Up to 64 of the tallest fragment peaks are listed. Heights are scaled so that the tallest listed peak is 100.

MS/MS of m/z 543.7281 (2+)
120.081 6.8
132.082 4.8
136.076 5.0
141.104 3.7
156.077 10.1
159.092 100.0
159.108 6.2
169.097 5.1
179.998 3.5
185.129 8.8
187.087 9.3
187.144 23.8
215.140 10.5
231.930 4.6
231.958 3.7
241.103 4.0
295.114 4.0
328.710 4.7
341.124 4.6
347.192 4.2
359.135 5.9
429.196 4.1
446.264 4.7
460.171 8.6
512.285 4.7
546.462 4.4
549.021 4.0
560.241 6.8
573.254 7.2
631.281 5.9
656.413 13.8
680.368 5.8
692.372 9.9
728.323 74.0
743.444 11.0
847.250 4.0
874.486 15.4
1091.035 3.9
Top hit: DGWPAMC(+57.02)IH [secure]
Theoretical neutral mass: 1085.4423 Da | Explained intensity: 56% | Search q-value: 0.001 | Taxon: Homo sapiens | Order not fixed by the main ion series: D1-W3, C7-I8
Fragment assignments: 141.104 int. PA-CO, 156.077 y1, 159.092 imm W, 169.097 int. PA, 341.124 b3-H2O, 359.135 b3, 429.196 y3, 460.171 int. PAMC(+57.02), 560.241 y4, 573.254 int. PAMC(+57.02)I, 631.281 y5, 728.323 y6

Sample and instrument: The sample analysed here came from Homo sapiens. Conditions of this sample: strain: HEK293T; material: cell lysate immunoprecipitate; genotype: overexpression of tagged ZMYND8, ubiquitin and SPOP. Proteins were proteolysed with trypsin. The instrument in this experiment was LTQ Orbitrap Elite. Fragments with a clear isotope pattern were recalculated as singly charged ions.